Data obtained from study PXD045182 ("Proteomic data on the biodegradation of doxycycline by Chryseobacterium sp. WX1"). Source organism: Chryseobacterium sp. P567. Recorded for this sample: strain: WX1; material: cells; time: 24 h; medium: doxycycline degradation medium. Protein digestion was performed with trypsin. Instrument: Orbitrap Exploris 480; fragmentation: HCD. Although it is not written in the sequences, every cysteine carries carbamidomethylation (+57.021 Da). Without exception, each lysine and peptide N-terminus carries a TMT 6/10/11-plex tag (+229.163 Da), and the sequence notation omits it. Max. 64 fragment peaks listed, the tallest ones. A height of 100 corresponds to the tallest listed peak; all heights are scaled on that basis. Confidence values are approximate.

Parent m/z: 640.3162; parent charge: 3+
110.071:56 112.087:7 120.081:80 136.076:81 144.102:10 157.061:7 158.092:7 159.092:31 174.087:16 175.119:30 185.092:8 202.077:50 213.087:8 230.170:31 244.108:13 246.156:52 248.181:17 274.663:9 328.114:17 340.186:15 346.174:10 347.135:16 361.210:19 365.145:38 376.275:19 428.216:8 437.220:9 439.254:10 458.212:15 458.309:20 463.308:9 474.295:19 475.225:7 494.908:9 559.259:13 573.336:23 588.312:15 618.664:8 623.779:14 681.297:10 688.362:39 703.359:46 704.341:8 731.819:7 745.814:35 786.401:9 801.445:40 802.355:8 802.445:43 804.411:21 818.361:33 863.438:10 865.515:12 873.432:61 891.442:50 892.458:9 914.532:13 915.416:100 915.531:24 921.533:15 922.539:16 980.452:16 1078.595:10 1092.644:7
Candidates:
- MINDTSIPDDLNDAR (confidence 99%)
Chemical formula: C76[13C]4H132N21[15N]O30S | Intensity explained: 37% | Bond coverage: 11 of 14 | Peptide ends: one end was not made by the enzyme
Assigned peaks:
112.087: imm R-NH3
158.092: y1-NH3
175.119: y1
230.170: intact tag
246.156: y2
328.114: internal PDD
361.210: b1
458.212: y8²⁺
474.295: b2
475.225: y4
588.312: y5
703.359: b4
786.401: b5-H2O
804.411: b5
818.361: y7
873.432: b6-H2O
891.442: b6
915.416: y8